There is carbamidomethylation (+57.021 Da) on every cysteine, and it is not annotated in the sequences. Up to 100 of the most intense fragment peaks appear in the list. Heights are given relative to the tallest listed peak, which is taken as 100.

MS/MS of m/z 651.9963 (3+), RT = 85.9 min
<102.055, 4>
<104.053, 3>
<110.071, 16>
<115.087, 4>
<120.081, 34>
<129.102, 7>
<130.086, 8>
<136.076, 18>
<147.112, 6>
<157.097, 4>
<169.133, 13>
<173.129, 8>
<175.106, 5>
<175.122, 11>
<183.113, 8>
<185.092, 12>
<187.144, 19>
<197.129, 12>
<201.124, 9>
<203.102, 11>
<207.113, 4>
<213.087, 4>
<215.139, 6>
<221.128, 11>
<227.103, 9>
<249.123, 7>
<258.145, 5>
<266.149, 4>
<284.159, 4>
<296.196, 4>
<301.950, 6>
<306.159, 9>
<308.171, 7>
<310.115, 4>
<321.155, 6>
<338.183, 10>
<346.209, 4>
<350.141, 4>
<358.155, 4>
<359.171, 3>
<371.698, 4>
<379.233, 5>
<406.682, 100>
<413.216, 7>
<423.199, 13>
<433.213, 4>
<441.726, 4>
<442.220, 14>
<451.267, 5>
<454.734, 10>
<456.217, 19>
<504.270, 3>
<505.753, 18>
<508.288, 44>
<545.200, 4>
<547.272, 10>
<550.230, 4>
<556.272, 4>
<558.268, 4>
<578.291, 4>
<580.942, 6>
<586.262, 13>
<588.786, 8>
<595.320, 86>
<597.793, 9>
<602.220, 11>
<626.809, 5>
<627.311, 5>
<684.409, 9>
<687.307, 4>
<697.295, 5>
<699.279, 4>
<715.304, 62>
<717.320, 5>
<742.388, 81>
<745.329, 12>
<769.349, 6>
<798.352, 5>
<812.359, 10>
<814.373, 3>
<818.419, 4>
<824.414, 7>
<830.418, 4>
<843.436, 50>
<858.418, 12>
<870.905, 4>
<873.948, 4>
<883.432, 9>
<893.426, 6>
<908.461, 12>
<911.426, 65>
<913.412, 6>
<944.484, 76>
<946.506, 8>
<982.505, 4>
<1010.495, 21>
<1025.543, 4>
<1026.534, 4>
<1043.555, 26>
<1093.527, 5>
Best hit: IGHDYEPVVTTFSGLYR, 99%
Theoretical neutral mass: 1952.9632 Da
Share of listed intensity explained: 77%
Backbone bonds with an ion: 14 of 16
Observed mass: 1952.967 Da
Residues whose order the peaks leave open: I1-H3
Peaks accounted for: 175.122 is y1, 338.183 is y2, 451.267 is y3, 508.288 is y4, 595.320 is y5, 742.388 is y6, 371.698 is y6 2+, 843.436 is y7, 944.484 is y8, 1043.555 is y9, 308.171 is b3, 423.199 is b4, 586.262 is b5, 715.304 is b6, 358.155 is b6 2+, 812.359 is b7, 406.682 is b7 2+, 911.426 is b8, 456.217 is b8 2+, 1010.495 is b9, 505.753 is b9 2+, 556.272 is b10 2+, 321.155 is y2-NH3, 578.291 is y5-NH3, 413.216 is y7-H2O 2+, 1025.543 is y9-H2O, 1026.534 is y9-NH3, 883.432 is y15-H2O 2+, 697.295 is b6-H2O, 1093.527 is b10-H2O, 547.272 is b10-H2O 2+, 597.793 is b11-H2O 2+, 558.268 is a5, 687.307 is a6, 982.505 is a9, 169.133 is internal PV-CO, 173.129 is internal VT-CO, 175.106 is internal TT-CO, 183.113 is internal VT-H2O, 185.092 is internal TT-H2O, 197.129 is internal PV, 201.124 is internal VT, 203.102 is internal TT, 221.128 is internal TF-CO, 227.103 is internal EP, 249.123 is internal TF, 258.145 is internal SGL, 296.196 is internal PVV, 310.115 is internal GHD, 545.200 is internal HDYE, 102.055 is E immonium, 110.071 is H immonium, 120.081 is F immonium, 136.076 is Y immonium

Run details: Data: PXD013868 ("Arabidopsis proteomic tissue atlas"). Species: Arabidopsis thaliana. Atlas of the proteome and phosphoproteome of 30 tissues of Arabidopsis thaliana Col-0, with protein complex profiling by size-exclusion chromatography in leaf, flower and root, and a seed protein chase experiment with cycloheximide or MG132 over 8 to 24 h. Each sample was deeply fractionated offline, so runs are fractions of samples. Sample details: strain: Columbia-0; genotype: wild type. Cleaved with trypsin. MS2 spectra: HCD, acquired on Q Exactive HF.